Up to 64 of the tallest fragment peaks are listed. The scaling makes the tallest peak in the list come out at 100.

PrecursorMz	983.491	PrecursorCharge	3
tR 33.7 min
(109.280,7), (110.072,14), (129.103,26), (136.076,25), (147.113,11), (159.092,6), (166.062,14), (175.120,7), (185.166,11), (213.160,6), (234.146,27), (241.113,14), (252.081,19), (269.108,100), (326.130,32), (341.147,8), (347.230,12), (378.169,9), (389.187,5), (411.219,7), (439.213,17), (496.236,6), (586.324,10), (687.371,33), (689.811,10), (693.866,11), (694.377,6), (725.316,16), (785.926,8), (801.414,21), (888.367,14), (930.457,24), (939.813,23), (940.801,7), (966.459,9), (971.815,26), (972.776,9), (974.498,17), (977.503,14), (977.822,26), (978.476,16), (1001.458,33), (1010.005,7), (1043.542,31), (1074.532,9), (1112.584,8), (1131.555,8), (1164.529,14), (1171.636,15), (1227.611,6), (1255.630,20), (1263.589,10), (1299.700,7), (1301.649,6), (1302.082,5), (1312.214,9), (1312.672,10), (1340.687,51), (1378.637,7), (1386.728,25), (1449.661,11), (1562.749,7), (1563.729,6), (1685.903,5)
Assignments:
mz,ion
147.113,y(1)
234.146,y(2)
347.230,y(3)
687.371,y(6)
801.414,y(7)
930.457,y(8)
1043.542,y(9)
1171.636,y(10)
586.324,y(10) 2+
1299.700,y(11)
1386.728,y(12)
693.866,y(12) 2+
785.926,y(14) 2+
974.498,y(17) 2+
1112.584,y(19) 2+
1255.630,y(22) 2+
1340.687,y(24) 2+
939.813,y(25) 3+
269.108,b(2)
326.130,b(3)
439.213,b(4)
496.236,b(5)
725.316,b(7)
888.367,b(8)
1001.458,b(9)
1164.529,b(10)
1263.589,b(11)
689.811,b(12) 2+
1449.661,b(13)
1562.749,b(14)
1010.005,b(18) 2+
1074.532,b(19) 2+
1131.555,b(20) 2+
129.103,y(1)-H2O
241.113,a(2)
411.219,a(4)
977.822,precursor-NH3 3+
341.147,internal-ENP
378.169,internal-YVD
110.072,H immonium
136.076,Y immonium
Candidates, best first:
#1 MHGLGNDYIYVDAISQKIENPNEISK (prob. 99%)
Theoretical neutral mass: 2947.4386 Da
Matched intensity: 78%
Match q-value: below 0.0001
Protein match: Diaminopimelate epimerase (dapF, Q6LYS1)
Protein positions: 6-31
Taxon: Methanococcus maripaludis

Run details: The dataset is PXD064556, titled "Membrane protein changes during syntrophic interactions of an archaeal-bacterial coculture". Species listed for the study: Nitratidesulfovibrio vulgaris str. Hildenborough and Methanococcus maripaludis S2. Recorded for this sample: material: whole cells; medium: CCMA medium, anaerobic, 37 °C; time: stationary phase. Proteins were digested with trypsin. Setup: Orbitrap Exploris 480, HCD.